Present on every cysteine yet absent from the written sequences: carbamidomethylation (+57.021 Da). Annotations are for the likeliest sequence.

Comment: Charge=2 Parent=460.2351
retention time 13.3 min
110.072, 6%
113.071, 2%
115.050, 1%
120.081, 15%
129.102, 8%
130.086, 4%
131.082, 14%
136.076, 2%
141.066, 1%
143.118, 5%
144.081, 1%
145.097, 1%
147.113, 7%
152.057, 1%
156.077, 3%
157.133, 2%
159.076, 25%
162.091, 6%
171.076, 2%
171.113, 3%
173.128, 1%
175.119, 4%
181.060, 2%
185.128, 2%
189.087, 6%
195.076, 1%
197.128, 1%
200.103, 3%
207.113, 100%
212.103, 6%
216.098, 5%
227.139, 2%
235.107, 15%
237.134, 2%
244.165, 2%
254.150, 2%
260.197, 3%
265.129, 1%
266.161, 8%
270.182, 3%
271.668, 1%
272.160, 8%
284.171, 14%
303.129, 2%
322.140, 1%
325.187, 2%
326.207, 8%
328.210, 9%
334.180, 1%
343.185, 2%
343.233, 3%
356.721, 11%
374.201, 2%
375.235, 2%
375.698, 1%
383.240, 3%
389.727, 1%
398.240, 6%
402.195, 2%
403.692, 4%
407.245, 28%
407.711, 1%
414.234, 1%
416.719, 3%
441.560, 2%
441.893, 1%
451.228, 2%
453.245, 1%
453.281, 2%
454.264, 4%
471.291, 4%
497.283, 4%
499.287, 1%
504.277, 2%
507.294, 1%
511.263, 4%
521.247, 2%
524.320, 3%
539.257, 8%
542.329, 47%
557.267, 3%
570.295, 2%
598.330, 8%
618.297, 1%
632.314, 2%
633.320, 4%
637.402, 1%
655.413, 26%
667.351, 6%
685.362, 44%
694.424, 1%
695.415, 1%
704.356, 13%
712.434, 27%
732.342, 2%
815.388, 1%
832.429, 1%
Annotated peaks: immonium H = 110.072; immonium F = 120.081; y1-H2O = 129.102; y1-NH3 = 130.086; y1 = 147.113; a2 = 207.113; b2 = 235.107; y2-H2O = 266.161; y2 = 284.171; internal STN = 303.129; b3 = 322.140; y6-H2O(2+) = 334.180; y6(2+) = 343.185; y3 = 383.240; internal STNV = 402.195; y7-H2O(2+) = 407.711; y7(2+) = 416.719; p-H2O(2+) = 451.228; y4 = 497.283; y5 = 598.330; y6-H2O = 667.351; y6 = 685.362; y7 = 832.429
Call: SFSTNVHK
Confidence: 99%
Alternative assignments: none in contention
Formula: C40H62N12O13
Error: -0.3 ppm
Explained intensity: 41%
Cleavages seen: 7 of 7
Source protein: Spindle assembly checkpoint protein (A0A0F7SXW4)
Protein positions: 205-212
Protein's organism: Phaffia rhodozyma
Stretches of unproven order: none

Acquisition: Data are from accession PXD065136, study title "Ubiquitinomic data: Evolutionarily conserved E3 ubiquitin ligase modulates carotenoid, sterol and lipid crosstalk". The analysed material came from Phaffia rhodozyma. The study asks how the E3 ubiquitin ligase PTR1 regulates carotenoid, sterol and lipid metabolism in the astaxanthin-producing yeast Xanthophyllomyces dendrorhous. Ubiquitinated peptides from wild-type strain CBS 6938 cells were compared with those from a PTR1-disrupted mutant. The sample: strain: CBS 6938; material: cells; time: 12 h culture; extract: K-ε-GG ubiquitin remnant peptide enrichment. Proteins were proteolysed with trypsin. Acquisition details: instrument Q Exactive HF-X, fragmentation HCD.